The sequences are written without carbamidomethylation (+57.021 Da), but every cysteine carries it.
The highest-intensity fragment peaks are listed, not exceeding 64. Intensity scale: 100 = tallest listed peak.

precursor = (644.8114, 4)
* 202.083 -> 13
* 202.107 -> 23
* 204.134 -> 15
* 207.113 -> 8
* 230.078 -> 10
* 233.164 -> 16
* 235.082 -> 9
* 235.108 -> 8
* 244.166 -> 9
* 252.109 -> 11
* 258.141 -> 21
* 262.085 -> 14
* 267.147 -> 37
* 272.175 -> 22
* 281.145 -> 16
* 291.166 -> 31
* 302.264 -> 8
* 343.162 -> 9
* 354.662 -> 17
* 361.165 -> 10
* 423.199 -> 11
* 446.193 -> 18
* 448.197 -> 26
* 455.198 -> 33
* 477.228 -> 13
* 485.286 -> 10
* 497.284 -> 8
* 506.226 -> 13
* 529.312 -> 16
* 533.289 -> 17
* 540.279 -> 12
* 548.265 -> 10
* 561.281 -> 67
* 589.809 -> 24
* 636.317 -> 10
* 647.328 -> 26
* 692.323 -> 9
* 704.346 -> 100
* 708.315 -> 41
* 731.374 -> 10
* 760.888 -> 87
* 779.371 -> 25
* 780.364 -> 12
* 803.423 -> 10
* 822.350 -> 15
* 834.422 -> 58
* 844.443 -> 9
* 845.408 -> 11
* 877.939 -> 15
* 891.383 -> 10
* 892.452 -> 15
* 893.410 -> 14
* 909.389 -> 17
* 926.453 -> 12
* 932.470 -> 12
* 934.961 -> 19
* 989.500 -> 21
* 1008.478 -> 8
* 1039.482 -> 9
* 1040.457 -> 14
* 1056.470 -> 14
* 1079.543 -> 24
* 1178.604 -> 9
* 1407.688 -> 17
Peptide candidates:
  RGM(ox)SIM(ox)NSFINDVFERVAGESGK - confident
Molecular formula: C108H174N32O37S2
Calculated mass: 2575.2159 Da
Precursor error: +0.2 ppm
Backbone bonds with an ion: 17 of 22
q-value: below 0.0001
Protein: Histone H2B (Esi_0037_0094, D7FWI8)
Protein positions: 49-71
Neutral mass: 2575.216 Da
Order not shown by the fragments: R1-M3, N11-D12, G19-E20, G22-K23
Fragment assignments:
202.083 int. NS
204.134 y2
207.113 int. SF-CO
230.078 int. ND
235.108 int. SF
262.085 int. M(ox)N
281.145 b5²⁺
291.166 y3
343.162 int. IND
354.662 b6²⁺
361.165 b3
446.193 b8-H2O²⁺
448.197 b4
455.198 b8²⁺
477.228 y5
497.284 b5-CH4SO
533.289 a5
540.279 y10²⁺
548.265 y6
561.281 b5
589.809 y11²⁺
647.328 y7
704.346 y13²⁺
708.315 b6
760.888 y14²⁺
803.423 y8
822.350 b7
834.422 y15²⁺
877.939 y16²⁺
891.383 b8-H2O
909.389 b8
926.453 y17-NH3²⁺
932.470 y9
934.961 y17²⁺
1008.478 y18²⁺
1056.470 b9
1079.543 y10
1178.604 y11
1407.688 y13

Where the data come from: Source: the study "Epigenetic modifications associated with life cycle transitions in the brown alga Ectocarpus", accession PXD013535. Sample: Ectocarpus siliculosus. Proteolytic enzyme: trypsin. Recorded with HCD fragmentation (instrument: Q Exactive HF-X).